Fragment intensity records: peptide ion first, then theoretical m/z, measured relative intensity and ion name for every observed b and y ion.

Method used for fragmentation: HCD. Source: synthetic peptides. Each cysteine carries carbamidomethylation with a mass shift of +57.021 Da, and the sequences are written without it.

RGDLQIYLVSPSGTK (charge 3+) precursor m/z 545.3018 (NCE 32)
mass=147.113;height=32 "y1"
mass=245.137;height=38 "y5 2+"
mass=248.160;height=29 "y2"
mass=285.653;height=127 "b5 2+"
mass=288.653;height=16 "y6 2+"
mass=305.182;height=87 "y3"
mass=329.157;height=94 "b3"
mass=342.195;height=79 "b6 2+"
mass=392.214;height=52 "y4"
mass=394.729;height=9 "y8 2+"
mass=423.727;height=65 "b7 2+"
mass=442.241;height=149 "b4"
mass=480.269;height=12 "b8 2+"
mass=489.267;height=547 "y5"
mass=570.299;height=999 "b5"
mass=576.299;height=735 "y6"
mass=675.367;height=798 "y7"
mass=683.383;height=978 "b6"
mass=788.451;height=521 "y8"
mass=846.447;height=518 "b7"
mass=951.515;height=319 "y9"
mass=959.531;height=190 "b8"
mass=1058.599;height=19 "b9"
mass=1064.599;height=50 "y10"

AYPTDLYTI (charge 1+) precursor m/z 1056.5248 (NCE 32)
mass=233.150;height=387 "y2"
mass=235.108;height=519 "b2"
mass=548.235;height=627 "b5"
mass=661.319;height=999 "b6"
mass=822.424;height=543 "y7"
mass=824.383;height=175 "b7"

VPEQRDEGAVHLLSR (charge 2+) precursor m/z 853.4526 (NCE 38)
mass=175.119;height=806 "y1"
mass=197.128;height=154 "b2"
mass=262.151;height=249 "y2"
mass=375.235;height=288 "y3"
mass=488.319;height=263 "y4"
mass=491.733;height=94 "b9 2+"
mass=609.797;height=616 "b11 2+"
mass=625.378;height=334 "y5"
mass=666.339;height=236 "b12 2+"
mass=690.871;height=879 "y12 2+"
mass=724.446;height=114 "y6"
mass=725.358;height=250 "b6"
mass=803.918;height=237 "y14 2+"
mass=852.505;height=498 "y8"
mass=981.548;height=454 "y9"
mass=982.459;height=307 "b9"
mass=1081.527;height=999 "b10"
mass=1096.575;height=368 "y10"
mass=1218.586;height=144 "b11"

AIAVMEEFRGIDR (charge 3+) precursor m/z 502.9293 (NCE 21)
mass=175.119;height=8 "y1"
mass=185.128;height=132 "b2"
mass=256.166;height=51 "b3"
mass=355.234;height=15 "b4"
mass=382.214;height=7 "y6 2+"
mass=446.735;height=7 "y7 2+"
mass=460.251;height=3 "y4"
mass=511.257;height=29 "y8 2+"
mass=576.777;height=172 "y9 2+"
mass=626.311;height=181 "y10 2+"
mass=661.830;height=999 "y11 2+"
mass=718.372;height=8 "y12 2+"

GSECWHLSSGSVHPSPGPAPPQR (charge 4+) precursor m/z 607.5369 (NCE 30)
mass=145.061;height=134 "b2"
mass=175.119;height=99 "y1"
mass=249.145;height=281 "y4 2+"
mass=333.190;height=124 "y6 2+"
mass=400.230;height=344 "y3"
mass=410.227;height=234 "y8 2+"
mass=497.283;height=999 "y4"
mass=502.270;height=70 "y10 2+"
mass=568.320;height=139 "y5"
mass=570.799;height=61 "y11 2+"
mass=665.338;height=160 "y19 3+"
mass=692.360;height=60 "y14 2+"
mass=718.681;height=233 "y20 3+"
mass=722.394;height=58 "y7"
mass=735.876;height=76 "y15 2+"
mass=761.696;height=288 "y21 3+"
mass=779.392;height=210 "y16 2+"
mass=819.447;height=254 "y8"
mass=835.934;height=120 "y17 2+"
mass=853.373;height=125 "b16 2+"
mass=881.884;height=921 "b17 2+"
mass=904.464;height=47 "y18 2+"
mass=965.929;height=133 "b19 2+"
mass=1003.532;height=148 "y10"
mass=1424.601;height=50 "b13"

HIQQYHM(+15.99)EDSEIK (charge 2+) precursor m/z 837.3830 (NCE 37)
mass=147.113;height=300 "y1"
mass=251.150;height=999 "b2"
mass=260.197;height=379 "y2"
mass=379.209;height=125 "b3"
mass=389.239;height=46 "y3"
mass=404.198;height=158 "b6 2+"
mass=476.271;height=183 "y4"
mass=477.716;height=123 "b7 2+"
mass=507.267;height=239 "b4"
mass=542.237;height=75 "b8 2+"
mass=591.298;height=90 "y5"
mass=599.751;height=108 "b9 2+"
mass=643.267;height=58 "b10 2+"
mass=670.331;height=257 "b5"
mass=720.341;height=135 "y6"
mass=807.390;height=182 "b6"
mass=1004.435;height=44 "y8"
mass=1167.499;height=36 "y9"

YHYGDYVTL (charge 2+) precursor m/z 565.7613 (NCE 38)
mass=132.102;height=402 "y1"
mass=233.150;height=646 "y2"
mass=301.130;height=999 "b2"
mass=464.193;height=304 "b3"
mass=521.214;height=46 "b4"
mass=636.241;height=427 "b5"
mass=799.305;height=376 "b6"
mass=898.373;height=87 "b7"

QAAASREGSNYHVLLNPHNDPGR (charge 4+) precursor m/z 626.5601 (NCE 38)
mass=136.074;height=156 "Y immonium"
mass=175.119;height=113 "y1"
mass=200.103;height=166 "b2"
mass=271.140;height=28 "b3"
mass=329.193;height=999 "y3"
mass=342.177;height=17 "b4"
mass=348.165;height=84 "y6 2+"
mass=396.691;height=101 "y7 2+"
mass=444.220;height=39 "y4"
mass=453.712;height=17 "y8 2+"
mass=456.909;height=23 "y12 3+"
mass=486.728;height=16 "b10 2+"
mass=510.254;height=14 "y9 2+"
mass=558.263;height=156 "y5"
mass=566.797;height=32 "y10 2+"
mass=616.331;height=20 "y11 2+"
mass=636.789;height=125 "b12 2+"
mass=684.860;height=14 "y12 2+"
mass=686.324;height=122 "b13 2+"
mass=687.340;height=33 "b19 3+"
mass=695.322;height=57 "y6"
mass=742.866;height=69 "b14 2+"
mass=768.712;height=18 "y21 3+"
mass=792.375;height=171 "y7"
mass=799.408;height=27 "b15 2+"
mass=856.429;height=43 "b16 2+"
mass=906.418;height=76 "y8"
mass=972.449;height=70 "b10"
mass=1019.502;height=59 "y9"
mass=1132.586;height=64 "y10"
mass=1135.513;height=92 "b11"

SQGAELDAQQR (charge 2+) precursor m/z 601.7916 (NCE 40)
mass=175.119;height=299 "y1"
mass=216.098;height=595 "b2"
mass=273.119;height=349 "b3"
mass=303.178;height=84 "y2"
mass=309.154;height=24 "y5 2+"
mass=344.156;height=51 "b4"
mass=431.236;height=114 "y3"
mass=502.273;height=728 "y4"
mass=617.300;height=436 "y5"
mass=730.384;height=431 "y6"
mass=859.427;height=363 "y7"
mass=930.464;height=190 "y8"
mass=987.485;height=999 "y9"

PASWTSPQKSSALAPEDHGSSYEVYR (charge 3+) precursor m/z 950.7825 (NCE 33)
mass=169.097;height=382 "b2"
mass=175.119;height=304 "y1"
mass=256.129;height=541 "b3"
mass=338.182;height=157 "y2"
mass=437.251;height=206 "y3"
mass=549.254;height=322 "y9 2+"
mass=630.288;height=180 "b6"
mass=719.815;height=408 "y12 2+"
mass=755.334;height=356 "y13 2+"
mass=816.389;height=215 "y6"
mass=960.442;height=999 "y8"
mass=1097.501;height=838 "y9"
mass=1228.596;height=210 "b12"
mass=1341.571;height=186 "y11"
mass=1412.717;height=259 "b14"
mass=1438.623;height=781 "y12"
mass=1509.661;height=233 "y13"

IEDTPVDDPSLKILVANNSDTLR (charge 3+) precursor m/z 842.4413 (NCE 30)
mass=175.119;height=36 "y1"
mass=243.134;height=418 "b2"
mass=358.161;height=222 "b3"
mass=389.251;height=107 "y3"
mass=459.209;height=169 "b4"
mass=504.278;height=51 "y4"
mass=591.310;height=60 "y5"
mass=672.386;height=58 "y12 2+"
mass=705.353;height=93 "y6"
mass=819.396;height=180 "y7"
mass=820.970;height=582 "y15 2+"
mass=878.484;height=136 "y16 2+"
mass=890.433;height=394 "y8"
mass=935.997;height=132 "y17 2+"
mass=985.531;height=79 "y18 2+"
mass=989.501;height=397 "y9"
mass=1034.058;height=999 "y19 2+"
mass=1084.582;height=175 "y20 2+"
mass=1102.585;height=268 "y10"
mass=1142.095;height=350 "y21 2+"
mass=1215.669;height=214 "y11"
mass=1640.933;height=67 "y15"

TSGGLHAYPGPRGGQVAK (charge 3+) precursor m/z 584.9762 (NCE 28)
mass=147.113;height=498 "y1"
mass=189.087;height=138 "b2"
mass=218.150;height=188 "y2"
mass=303.130;height=133 "b4"
mass=416.214;height=86 "b5"
mass=483.778;height=328 "y10 2+"
mass=553.273;height=320 "b6"
mass=565.309;height=269 "y11 2+"
mass=600.828;height=655 "y12 2+"
mass=624.310;height=151 "b7"
mass=669.357;height=999 "y13 2+"
mass=718.855;height=551 "b15 2+"
mass=725.899;height=129 "y14 2+"
mass=768.389;height=578 "b16 2+"
mass=782.921;height=636 "y16 2+"
mass=787.373;height=172 "b8"
mass=803.908;height=634 "b17 2+"
mass=869.495;height=59 "y9"
mass=966.548;height=191 "y10"
mass=1129.611;height=90 "y11"

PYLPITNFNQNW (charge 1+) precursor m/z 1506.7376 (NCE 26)
mass=374.207;height=115 "b3"
mass=447.199;height=35 "y3"
mass=471.260;height=56 "b4"
mass=584.344;height=106 "b5"
mass=685.392;height=134 "b6"
mass=799.435;height=131 "b7"
mass=822.353;height=65 "y6"
mass=923.401;height=213 "y7"
mass=946.503;height=234 "b8"
mass=1060.546;height=228 "b9"
mass=1133.537;height=999 "y9"
mass=1188.605;height=260 "b10"
mass=1246.621;height=327 "y10"
mass=1302.648;height=321 "b11"

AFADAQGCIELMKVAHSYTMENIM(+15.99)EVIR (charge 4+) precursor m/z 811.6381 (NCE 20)
mass=175.119;height=89 "y1"
mass=219.113;height=822 "b2"
mass=288.203;height=50 "y2"
mass=290.150;height=217 "b3"
mass=332.178;height=54 "y5 2+"
mass=387.271;height=34 "y3"
mass=388.720;height=52 "y6 2+"
mass=405.177;height=184 "b4"
mass=445.742;height=32 "y7 2+"
mass=476.214;height=123 "b5"
mass=510.263;height=22 "y8 2+"
mass=516.314;height=104 "y4"
mass=604.273;height=130 "b6"
mass=646.326;height=27 "y16 3+"
mass=663.349;height=267 "y5"
mass=698.664;height=27 "b19 3+"
mass=727.700;height=21 "y18 3+"
mass=776.433;height=78 "y6"
mass=785.359;height=72 "b21 3+"
mass=803.392;height=171 "b15 2+"
mass=819.884;height=41 "y13 2+"
mass=823.373;height=117 "b22 3+"
mass=861.068;height=32 "b23 3+"
mass=861.753;height=70 "y21 3+"
mass=880.760;height=365 "y22 3+"
mass=890.476;height=134 "y7"
mass=923.446;height=236 "y23 3+"
mass=947.125;height=253 "y24 3+"
mass=985.467;height=529 "y25 3+"
mass=1009.147;height=999 "y26 3+"
mass=1019.519;height=65 "y8"
mass=1034.505;height=44 "y17 2+"
mass=1047.493;height=49 "b19 2+"
mass=1058.169;height=29 "y27 3+"
mass=1155.568;height=30 "y19 2+"
mass=1177.534;height=33 "b21 2+"
mass=1234.556;height=70 "b22 2+"
mass=1251.607;height=56 "y10"
mass=1292.125;height=44 "y21 2+"